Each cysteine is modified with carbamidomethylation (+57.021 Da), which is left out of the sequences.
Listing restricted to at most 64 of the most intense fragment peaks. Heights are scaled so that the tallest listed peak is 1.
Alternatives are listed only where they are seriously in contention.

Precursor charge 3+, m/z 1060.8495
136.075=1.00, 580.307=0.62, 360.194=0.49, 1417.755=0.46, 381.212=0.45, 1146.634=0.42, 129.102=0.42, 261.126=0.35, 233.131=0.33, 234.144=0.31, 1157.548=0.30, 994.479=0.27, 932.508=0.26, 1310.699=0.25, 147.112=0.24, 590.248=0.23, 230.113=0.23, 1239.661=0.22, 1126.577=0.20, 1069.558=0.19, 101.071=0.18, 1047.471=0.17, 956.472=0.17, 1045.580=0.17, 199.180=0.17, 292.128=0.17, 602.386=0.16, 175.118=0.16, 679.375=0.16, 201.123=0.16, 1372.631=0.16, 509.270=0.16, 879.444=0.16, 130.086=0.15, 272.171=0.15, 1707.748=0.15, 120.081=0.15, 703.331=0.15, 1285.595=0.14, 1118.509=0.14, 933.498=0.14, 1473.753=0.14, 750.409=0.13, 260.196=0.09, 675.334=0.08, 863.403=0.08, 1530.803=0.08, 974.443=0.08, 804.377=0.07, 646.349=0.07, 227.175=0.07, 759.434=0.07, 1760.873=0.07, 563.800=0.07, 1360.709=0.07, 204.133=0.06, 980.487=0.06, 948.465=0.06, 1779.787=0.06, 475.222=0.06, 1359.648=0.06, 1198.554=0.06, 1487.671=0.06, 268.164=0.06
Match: LLAETHYQLGLAYGYNSQYDEAVAQFSK via the M+1 peak
Estimated probability: 55%
Not ruled out: LLAETHYQLGLAYGYN[+0.9840]SQYDEAVAQFSK (35%)
Either deamidation, or the instrument picked a heavier isotope.
Taxon: Homo sapiens
Labelled peaks (top candidate): 147.112 [y_1+], 234.144 [y_2+], 381.212 [y_3+], 509.270 [y_4+], 580.307 [y_5+], 679.375 [y_6+], 750.409 [y_7+], 879.444 [y_8+], 994.479 [y_9+], 1157.548 [y_10+], 1285.595 [y_11+], 1372.631 [y_12+], 227.175 [b_2+], 956.472 [b_8+], 1069.558 [b_9+], 1126.577 [b_10+], 563.800 [b_10++], 1239.661 [b_11+], 1310.699 [b_12+], 1473.753 [b_13+], 1530.803 [b_14+], 129.102 [y_1-H2O+], 130.086 [y_1-NH3+], 1047.471 [y_19-NH3++], 199.180 [a_2+], 292.128 [internal-YQ], 101.071 [Imm-Q], 120.081 [Imm-F], 136.075 [Imm-Y]

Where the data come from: organism=Homo sapiens. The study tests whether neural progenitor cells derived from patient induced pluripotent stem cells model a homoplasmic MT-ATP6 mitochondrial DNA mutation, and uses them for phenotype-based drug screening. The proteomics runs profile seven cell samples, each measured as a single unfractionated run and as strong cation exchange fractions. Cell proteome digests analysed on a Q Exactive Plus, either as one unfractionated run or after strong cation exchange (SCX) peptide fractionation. Sample conditions: method: strong cation exchange fractionation; extract: strong cation exchange peptide fraction; fraction: SCX fraction X. Proteins were proteolysed with trypsin. Fragmentation method: HCD.